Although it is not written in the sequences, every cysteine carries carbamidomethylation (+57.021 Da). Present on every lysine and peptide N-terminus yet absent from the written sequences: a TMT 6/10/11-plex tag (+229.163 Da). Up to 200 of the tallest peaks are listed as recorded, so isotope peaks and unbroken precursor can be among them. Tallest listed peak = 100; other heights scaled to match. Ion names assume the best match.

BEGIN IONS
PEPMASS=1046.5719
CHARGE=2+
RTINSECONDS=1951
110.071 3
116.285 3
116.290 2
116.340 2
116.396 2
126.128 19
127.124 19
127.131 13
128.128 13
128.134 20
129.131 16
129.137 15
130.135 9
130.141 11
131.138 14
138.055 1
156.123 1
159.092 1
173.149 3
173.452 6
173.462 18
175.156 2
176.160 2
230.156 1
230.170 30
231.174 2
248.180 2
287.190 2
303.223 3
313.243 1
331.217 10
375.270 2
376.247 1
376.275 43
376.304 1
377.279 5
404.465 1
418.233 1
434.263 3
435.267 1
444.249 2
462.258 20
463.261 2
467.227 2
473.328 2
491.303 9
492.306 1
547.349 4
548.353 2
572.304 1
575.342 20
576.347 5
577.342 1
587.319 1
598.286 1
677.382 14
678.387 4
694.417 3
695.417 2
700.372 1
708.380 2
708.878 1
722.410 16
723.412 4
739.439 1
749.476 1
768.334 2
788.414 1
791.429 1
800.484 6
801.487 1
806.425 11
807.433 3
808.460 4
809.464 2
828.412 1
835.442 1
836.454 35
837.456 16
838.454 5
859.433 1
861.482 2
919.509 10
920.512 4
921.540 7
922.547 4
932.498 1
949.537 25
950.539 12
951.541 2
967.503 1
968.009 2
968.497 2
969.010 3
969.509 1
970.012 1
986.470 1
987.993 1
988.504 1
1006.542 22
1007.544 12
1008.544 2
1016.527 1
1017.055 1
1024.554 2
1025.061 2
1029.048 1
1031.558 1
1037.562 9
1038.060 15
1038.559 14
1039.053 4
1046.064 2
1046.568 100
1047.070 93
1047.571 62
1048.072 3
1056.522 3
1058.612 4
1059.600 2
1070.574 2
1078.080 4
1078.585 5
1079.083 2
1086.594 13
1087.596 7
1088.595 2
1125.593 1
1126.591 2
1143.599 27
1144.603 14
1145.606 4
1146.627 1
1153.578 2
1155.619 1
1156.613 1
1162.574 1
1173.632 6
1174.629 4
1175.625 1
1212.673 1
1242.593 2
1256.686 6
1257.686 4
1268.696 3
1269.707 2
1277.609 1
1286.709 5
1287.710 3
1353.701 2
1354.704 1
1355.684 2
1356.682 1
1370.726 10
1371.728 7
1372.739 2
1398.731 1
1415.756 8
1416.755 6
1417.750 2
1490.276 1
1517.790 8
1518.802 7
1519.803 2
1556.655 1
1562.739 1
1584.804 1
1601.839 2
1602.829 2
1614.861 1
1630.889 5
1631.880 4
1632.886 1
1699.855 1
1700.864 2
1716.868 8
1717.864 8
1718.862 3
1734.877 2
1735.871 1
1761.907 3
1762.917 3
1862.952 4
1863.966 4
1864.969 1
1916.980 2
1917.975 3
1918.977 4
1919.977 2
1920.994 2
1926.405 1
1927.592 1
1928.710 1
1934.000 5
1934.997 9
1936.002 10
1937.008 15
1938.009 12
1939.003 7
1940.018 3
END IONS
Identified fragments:
ion	m/z
y1 +K	376.28
y2 +D	491.30
y3 +W	677.38
y4 +E	806.43
y5 +L	919.51
y6 +S	1006.54
y7 +H	1143.60
y7(2+)	572.30
y8 +I	1256.69
y9 +N	1370.73
y10 +F	1517.79
y11 +L	1630.89
y12 +M	1761.91
b1 +T	331.22
b2 +M	462.26
b3 +L	575.34
b4 +F	722.41
b5 +N	836.45
b6 +I	949.54
b7 +H	1086.59
b8 +S	1173.63
b8(2+)	587.32
b9 +L	1286.71
b10 +E	1415.76
b10(2+)	708.38
b11 +W	1601.84
b12 +D	1716.87
y4-H2O	788.41
y7-H2O	1125.59
y9-NH3	1353.70
b2-H2O	444.25
b8-H2O	1155.62
b9-H2O	1268.70
b10-NH3	1398.73
b11-NH3	1584.80
a1	303.22
a2	434.26
a3	547.35
a4	694.42
a5	808.46
a6	921.54
p-H2O(2+)	1037.56
p-NH3(2+)	1038.06
p(2+)	1046.57
internal HSLE	467.23
H immonium	110.07
W immonium	159.09
intact tag	230.17
reporter	126.13
reporter	127.12
reporter	127.13
reporter	128.13
reporter	128.13
reporter	129.13
reporter	129.14
reporter	130.14
reporter	130.14
reporter	131.14
intact tag iso1	231.17
y1 iso1	377.28
a2 iso1	435.27
b2 iso1	463.26
y2 iso1	492.31
a3 iso1	548.35
b3 iso1	576.35
y3 iso1	678.39
a4 iso1	695.42
b10(2+) iso1	708.88
b4 iso1	723.41
y4 iso1	807.43
a5 iso1	809.46
b5 iso1	837.46
b5 iso2	838.45
y5 iso1	920.51
a6 iso1	922.55
b6 iso1	950.54
b6 iso2	951.54
y6 iso1	1007.54
y6 iso2	1008.54
p-NH3(2+) iso1	1038.56
p-NH3(2+) iso2	1039.05
p(2+) iso1	1047.07
p(2+) iso2	1047.57
p(2+) iso3	1048.07
b7 iso1	1087.60
b7 iso2	1088.60
y7-H2O iso1	1126.59
y7 iso1	1144.60
y7 iso2	1145.61
b8-H2O iso1	1156.61
b8 iso1	1174.63
b8 iso2	1175.63
y8 iso1	1257.69
b9-H2O iso1	1269.71
b9 iso1	1287.71
y9-NH3 iso1	1354.70
y9 iso1	1371.73
y9 iso2	1372.74
b10 iso1	1416.76
b10 iso2	1417.75
y10 iso1	1518.80
y10 iso2	1519.80
y11 iso1	1631.88
y11 iso2	1632.89
b12 iso1	1717.86
b12 iso2	1718.86
y12 iso1	1762.92
Suggested sequence: TMLFNIHSLEWDK 99%
Monoisotopic mass: 2091.1229 Da | Precursor error: +3.0 ppm | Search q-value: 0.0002 | Order not fixed by the main ion series: none

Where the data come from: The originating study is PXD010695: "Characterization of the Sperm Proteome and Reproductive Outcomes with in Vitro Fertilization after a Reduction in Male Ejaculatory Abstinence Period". organism=Homo sapiens. The sample: material: sperm from semen; clinical group: normal. Proteins were digested with trypsin. Instrument = Orbitrap Fusion; fragmentation = HCD.